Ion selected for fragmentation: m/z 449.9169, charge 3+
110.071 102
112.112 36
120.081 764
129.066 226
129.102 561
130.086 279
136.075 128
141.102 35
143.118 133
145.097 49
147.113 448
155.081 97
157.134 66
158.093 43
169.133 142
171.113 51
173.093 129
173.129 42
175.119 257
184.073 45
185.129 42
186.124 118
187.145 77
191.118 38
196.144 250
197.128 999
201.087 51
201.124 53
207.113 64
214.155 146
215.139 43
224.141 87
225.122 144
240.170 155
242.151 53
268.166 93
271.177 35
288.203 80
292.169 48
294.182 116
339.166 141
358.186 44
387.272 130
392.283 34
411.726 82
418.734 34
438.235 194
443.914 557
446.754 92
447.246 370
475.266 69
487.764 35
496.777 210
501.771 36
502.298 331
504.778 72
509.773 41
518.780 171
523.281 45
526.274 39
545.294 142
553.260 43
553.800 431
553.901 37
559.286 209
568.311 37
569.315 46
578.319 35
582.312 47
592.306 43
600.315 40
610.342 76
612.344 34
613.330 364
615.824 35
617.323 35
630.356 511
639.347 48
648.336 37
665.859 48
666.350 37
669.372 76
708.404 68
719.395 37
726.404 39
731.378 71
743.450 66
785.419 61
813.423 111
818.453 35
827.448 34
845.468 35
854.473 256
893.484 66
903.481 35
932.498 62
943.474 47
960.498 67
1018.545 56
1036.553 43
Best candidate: QINVARLDGSFK
ID confidence: 99%
Mods: none
Formula: C59H98N18O18
Theoretical neutral mass: 1346.7306 Da
Error: -1.3 ppm
Matched intensity: 43%
Backbone bonds with an ion: 10 of 11
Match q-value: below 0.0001
Measured neutral mass: 1346.729 Da
Peak labels: 147.11 is y1 | 294.18 is y2 | 438.24 is y4 | 553.26 is y5 | 666.35 is y6 | 411.73 is y7^2 | 893.48 is y8 | 447.25 is y8^2 | 496.78 is y9^2 | 553.80 is y10^2 | 610.34 is y11^2 | 242.15 is b2 | 129.10 is y1-H2O | 130.09 is y1-NH3 | 648.34 is y6-H2O | 545.29 is y10-NH3^2 | 224.14 is b2-H2O | 225.12 is b2-NH3 | 339.17 is b3-NH3 | 446.75 is b8-H2O^2 | 475.27 is b9-H2O^2 | 1036.55 is b10-H2O | 518.78 is b10-H2O^2 | 592.31 is b11-H2O^2 | 214.16 is a2 | 443.91 is p-H2O^3 | 120.08 is Imm-F

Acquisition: Species in the dataset: Homo sapiens and Mus musculus. Sample conditions: strain: C57BL/6; material: cerebellum; genotype: wild type; extract: whole tissue lysate (8 M urea); method: Orbitrap Exploris 480. The digest was prepared with trypsin. Fragmentation used: HCD.